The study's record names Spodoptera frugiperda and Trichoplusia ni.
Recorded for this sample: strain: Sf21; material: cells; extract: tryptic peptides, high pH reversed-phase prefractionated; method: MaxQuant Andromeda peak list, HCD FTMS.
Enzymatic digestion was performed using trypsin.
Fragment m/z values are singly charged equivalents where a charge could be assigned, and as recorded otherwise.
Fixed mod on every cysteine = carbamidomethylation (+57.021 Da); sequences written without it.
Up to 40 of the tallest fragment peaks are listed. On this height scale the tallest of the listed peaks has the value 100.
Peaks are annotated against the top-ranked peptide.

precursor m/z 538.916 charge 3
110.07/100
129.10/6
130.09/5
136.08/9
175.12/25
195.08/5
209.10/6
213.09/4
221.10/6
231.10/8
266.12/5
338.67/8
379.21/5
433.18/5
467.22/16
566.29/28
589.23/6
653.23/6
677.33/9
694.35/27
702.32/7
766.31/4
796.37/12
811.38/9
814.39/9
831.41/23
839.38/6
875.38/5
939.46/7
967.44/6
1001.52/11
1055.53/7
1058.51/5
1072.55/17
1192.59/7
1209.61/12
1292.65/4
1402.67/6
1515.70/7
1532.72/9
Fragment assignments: 110.07 is imm(H) | 566.29 is y_4 | 694.35 is y_5 | 175.12 is y_1 | 831.41 is y_6 | 1072.55 is y_9 | 467.22 is y_3 | 1209.61 is y_10 | 1001.52 is y_8 | 136.08 is imm(Y) | 677.33 is y_5-NH3 | 338.67 is y_5-H2O²⁺ | 231.10 is a_2 | 1055.53 is y_9-NH3 | 1192.59 is y_10-NH3 | 209.10 is internal-HA | 653.23 is b_6-H2O | 266.12 is internal-HQ | 379.21 is internal-LHQ | 1292.65 is y_11-CH4SO | 766.31 is b_7-H2O
Proposed peptide: EEM[+15.9949]HAGLHQVYER, probability 99%
Cleavages seen: 8 of 12; Neutral mass: 1613.726 Da